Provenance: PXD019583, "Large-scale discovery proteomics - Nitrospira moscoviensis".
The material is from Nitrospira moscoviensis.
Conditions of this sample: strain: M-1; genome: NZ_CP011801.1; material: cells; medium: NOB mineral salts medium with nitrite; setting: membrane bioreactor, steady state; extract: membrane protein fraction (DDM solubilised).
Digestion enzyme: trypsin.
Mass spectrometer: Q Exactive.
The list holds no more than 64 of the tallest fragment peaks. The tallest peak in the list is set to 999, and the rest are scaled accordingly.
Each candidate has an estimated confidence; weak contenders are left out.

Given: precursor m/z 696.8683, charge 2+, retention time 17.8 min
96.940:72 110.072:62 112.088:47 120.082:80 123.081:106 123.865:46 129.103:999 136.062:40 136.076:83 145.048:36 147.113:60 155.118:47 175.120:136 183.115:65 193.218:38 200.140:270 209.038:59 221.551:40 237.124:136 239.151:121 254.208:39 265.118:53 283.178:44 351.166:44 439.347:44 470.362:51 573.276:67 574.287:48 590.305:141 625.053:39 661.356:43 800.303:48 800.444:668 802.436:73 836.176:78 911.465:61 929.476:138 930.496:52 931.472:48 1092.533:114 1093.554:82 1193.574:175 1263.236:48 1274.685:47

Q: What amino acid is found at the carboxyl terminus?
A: Arginine (R).

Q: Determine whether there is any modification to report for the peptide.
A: No.

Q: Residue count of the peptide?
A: Length: 12 residues.

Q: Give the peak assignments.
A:
  175.120 y1 +R
  590.305 y5
  800.444 y7 +PI
  929.476 y8 +E
  1092.533 y9 +Y
  1193.574 y10 +T
  661.356 y11^2 +K
  200.140 b2 +AK
  573.276 y5-NH3
  911.465 y8-H2O
  183.115 b2-NH3
  283.178 b3-H2O
  237.124 TY-CO internal
  265.118 TY internal
  112.088 imm(R-NH3)
  120.082 imm(F)
  136.076 imm(Y)

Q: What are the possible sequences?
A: AKTYEPIPNGFR (prob. 99%)